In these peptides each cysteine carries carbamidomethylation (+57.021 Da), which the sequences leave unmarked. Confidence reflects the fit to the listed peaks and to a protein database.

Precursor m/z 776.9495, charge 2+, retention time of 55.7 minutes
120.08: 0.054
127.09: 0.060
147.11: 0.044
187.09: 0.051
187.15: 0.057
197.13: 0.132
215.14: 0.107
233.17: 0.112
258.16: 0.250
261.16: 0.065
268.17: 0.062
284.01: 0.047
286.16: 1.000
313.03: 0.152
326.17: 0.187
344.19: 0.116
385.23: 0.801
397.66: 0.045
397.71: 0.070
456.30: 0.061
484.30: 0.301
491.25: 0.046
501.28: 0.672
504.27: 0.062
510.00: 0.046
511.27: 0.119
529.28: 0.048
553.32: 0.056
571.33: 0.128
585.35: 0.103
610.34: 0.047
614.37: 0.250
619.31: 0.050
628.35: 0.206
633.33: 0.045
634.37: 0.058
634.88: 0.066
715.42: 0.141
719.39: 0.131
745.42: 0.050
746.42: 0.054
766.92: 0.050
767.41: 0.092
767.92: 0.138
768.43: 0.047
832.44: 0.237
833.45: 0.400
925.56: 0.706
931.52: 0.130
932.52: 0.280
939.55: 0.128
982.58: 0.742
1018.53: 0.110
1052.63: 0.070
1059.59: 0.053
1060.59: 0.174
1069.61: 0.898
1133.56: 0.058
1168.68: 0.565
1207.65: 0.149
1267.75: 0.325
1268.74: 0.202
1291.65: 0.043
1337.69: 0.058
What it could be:
- VWVVSGPLTLPQTR | 99%
Modified residues: none
Chemical formula: C72H117N19O19
Error: +4.6 ppm
Matched intensity: 66%
Bond coverage: 8 of 13
Taxon: Homo sapiens
Neutral mass: 1551.884 Da
Order taken from the database: V1-W2, P7-L8, P11-R14
Peak identities: {"187.15": "internal LT-28", "197.13": "internal LT-18", "215.14": "internal LT", "258.16": "a2", "268.17": "internal GPL", "286.16": "b2", "385.23": "b3", "456.30": "a4", "484.30": "b4", "501.28": "y4", "553.32": "b5-18", "571.33": "b5", "610.34": "b6-18", "614.37": "y5", "628.35": "b6", "715.42": "y6", "768.43": "precursor-17^2+", "925.56": "y8", "939.55": "b9", "982.58": "y9", "1052.63": "b10", "1069.61": "y10", "1168.68": "y11", "1267.75": "y12"}

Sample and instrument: Organism: Homo sapiens. Fragmentation method: HCD.